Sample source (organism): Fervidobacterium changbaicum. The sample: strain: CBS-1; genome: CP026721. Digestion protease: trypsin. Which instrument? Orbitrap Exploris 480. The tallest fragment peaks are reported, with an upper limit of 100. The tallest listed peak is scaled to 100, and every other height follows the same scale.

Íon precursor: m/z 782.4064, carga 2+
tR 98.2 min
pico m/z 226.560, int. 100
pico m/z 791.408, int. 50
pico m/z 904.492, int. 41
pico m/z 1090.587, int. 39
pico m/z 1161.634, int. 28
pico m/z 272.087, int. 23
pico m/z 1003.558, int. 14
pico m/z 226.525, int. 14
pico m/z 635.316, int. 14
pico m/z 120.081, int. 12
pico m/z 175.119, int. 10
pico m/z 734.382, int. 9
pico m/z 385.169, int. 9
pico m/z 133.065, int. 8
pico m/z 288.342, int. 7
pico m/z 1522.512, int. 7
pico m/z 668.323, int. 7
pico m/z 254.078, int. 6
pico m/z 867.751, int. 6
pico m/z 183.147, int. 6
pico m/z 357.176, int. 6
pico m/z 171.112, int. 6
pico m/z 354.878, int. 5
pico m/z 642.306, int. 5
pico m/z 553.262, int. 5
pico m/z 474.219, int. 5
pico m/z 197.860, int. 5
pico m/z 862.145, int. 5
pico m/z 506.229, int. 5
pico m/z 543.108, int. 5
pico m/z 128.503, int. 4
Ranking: {"DSSLASVIGVSELMR": "toss-up, 50%", "DSSLASVIGVAELM(ox)R": "toss-up, 50%"}
Different peptides fit this precursor.
Neutral mass: 1562.798 Da
Peak identities, taking the likeliest candidate:
m/z 791.408: y7
m/z 904.492: y8
m/z 1090.587: y10
m/z 1161.634: y11
m/z 272.087: b3-H2O
m/z 1003.558: y9
m/z 635.316: y5
m/z 175.119: y1
m/z 734.382: y6
m/z 385.169: b4-H2O
m/z 171.112: int IG
m/z 642.306: b7-H2O
m/z 474.219: b5